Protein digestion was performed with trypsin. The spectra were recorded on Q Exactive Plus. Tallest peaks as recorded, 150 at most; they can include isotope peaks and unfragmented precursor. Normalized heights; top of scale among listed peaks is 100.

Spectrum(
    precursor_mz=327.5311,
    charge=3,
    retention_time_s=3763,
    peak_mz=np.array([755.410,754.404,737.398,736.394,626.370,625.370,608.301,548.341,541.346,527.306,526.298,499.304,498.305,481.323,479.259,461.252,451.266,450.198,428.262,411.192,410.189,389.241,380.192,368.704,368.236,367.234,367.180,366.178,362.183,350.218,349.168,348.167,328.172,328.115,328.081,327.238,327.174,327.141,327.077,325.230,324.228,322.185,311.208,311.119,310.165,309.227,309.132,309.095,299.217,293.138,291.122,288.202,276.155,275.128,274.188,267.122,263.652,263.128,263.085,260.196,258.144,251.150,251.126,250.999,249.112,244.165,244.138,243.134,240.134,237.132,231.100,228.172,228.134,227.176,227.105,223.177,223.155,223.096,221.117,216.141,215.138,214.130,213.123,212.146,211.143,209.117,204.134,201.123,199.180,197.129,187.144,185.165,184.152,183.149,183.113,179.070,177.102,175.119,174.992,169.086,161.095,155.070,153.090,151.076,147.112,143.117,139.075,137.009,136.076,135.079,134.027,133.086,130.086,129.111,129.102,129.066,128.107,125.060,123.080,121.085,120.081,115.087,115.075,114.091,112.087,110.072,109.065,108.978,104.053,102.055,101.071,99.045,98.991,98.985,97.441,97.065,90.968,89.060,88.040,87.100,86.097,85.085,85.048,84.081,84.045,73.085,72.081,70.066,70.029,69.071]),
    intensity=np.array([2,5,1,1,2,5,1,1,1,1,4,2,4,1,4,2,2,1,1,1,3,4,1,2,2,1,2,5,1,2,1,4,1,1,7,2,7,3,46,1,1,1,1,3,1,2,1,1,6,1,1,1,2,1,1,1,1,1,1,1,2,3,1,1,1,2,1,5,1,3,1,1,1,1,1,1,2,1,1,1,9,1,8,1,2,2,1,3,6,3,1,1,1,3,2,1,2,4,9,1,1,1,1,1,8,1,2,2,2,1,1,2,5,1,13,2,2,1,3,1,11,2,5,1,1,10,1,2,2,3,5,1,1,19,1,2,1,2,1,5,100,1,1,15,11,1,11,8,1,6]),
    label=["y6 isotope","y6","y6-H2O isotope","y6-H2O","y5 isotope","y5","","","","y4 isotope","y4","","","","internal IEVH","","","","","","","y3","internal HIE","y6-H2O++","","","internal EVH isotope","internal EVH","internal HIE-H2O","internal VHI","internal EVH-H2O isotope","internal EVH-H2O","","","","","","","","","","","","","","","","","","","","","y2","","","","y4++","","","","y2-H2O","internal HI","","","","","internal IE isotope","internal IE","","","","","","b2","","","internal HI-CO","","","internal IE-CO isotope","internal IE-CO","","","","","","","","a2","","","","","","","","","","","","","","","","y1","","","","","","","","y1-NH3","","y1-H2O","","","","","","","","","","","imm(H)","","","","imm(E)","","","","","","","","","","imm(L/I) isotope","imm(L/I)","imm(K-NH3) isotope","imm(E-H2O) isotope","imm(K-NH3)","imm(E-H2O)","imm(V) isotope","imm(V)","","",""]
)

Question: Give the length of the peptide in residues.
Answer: Number of residues: 8.

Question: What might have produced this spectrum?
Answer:
* IIEVHIEK (very strong)

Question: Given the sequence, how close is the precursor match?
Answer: We calculate m/z 327.5307, so the error is +1.3 ppm.

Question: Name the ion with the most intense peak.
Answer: m/z 86.097 = imm(L/I); the immonium ion of leucine or isoleucine.